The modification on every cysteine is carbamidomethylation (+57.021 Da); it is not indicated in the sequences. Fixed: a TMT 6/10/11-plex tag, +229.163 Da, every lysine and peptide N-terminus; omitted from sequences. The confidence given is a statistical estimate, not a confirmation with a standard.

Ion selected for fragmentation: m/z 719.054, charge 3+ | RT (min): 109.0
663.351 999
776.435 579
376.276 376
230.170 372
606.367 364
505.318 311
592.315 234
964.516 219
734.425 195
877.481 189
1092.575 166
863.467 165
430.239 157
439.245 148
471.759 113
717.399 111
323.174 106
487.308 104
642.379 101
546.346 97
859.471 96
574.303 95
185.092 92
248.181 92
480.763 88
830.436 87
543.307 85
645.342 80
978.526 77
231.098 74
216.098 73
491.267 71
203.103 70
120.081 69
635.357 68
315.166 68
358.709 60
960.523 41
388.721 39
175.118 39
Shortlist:
- SSSTALTTNVTEQTEK (prob. 0.99)
Modified residues: only the fixed ones
Backbone bonds with an ion: 13 of 15
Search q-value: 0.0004
Protein match: Protein ELYS (AHCTF1, Q8WYP5)
Stretches of unproven order: S1-S3
Peak identities:
663.351 999 (b(5)+)
776.435 579 (b(6)+)
376.276 376 (y(1)+)
230.170 372 (whole tag)
606.367 364 (y(3)+)
505.318 311 (y(2)+)
592.315 234 (b(4)+)
964.516 219 (y(6)+)
734.425 195 (y(4)+)
877.481 189 (b(7)+)
1092.575 166 (b(9)+)
863.467 165 (y(5)+)
430.239 157 (none)
439.245 148 (none)
471.759 113 (none)
717.399 111 (y(4)-NH3+)
323.174 106 (none)
487.308 104 (y(2)-H2O+)
642.379 101 (none)
546.346 97 (none)
859.471 96 (b(7)-H2O+)
574.303 95 (b(4)-H2O+)
185.092 92 (internal-TT-H2O)
248.181 92 (none)
480.763 88 (none)
830.436 87 (none)
543.307 85 (none)
645.342 80 (b(5)-H2O+)
978.526 77 (b(8)+)
231.098 74 (internal-TE)
216.098 73 (internal-TN)
491.267 71 (b(3)+)
203.103 70 (internal-TT)
120.081 69 (none)
635.357 68 (a(5)+)
315.166 68 (internal-TNV)
358.709 60 (y(4)-H2O++)
960.523 41 (b(8)-H2O+)
388.721 39 (none)
175.118 39 (none)

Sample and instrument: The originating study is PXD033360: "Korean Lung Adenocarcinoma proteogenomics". The sample analysed here came from Homo sapiens. Sample details: material: lung tissue; clinical group: never-smoker lung adenocarcinoma without EGFR or ALK alteration; extract: tryptic peptides, high-pH reversed-phase fraction, global proteome; fraction: 5. The protein sample was treated with trypsin for digestion. MS instrument: Q Exactive | fragmentation: HCD.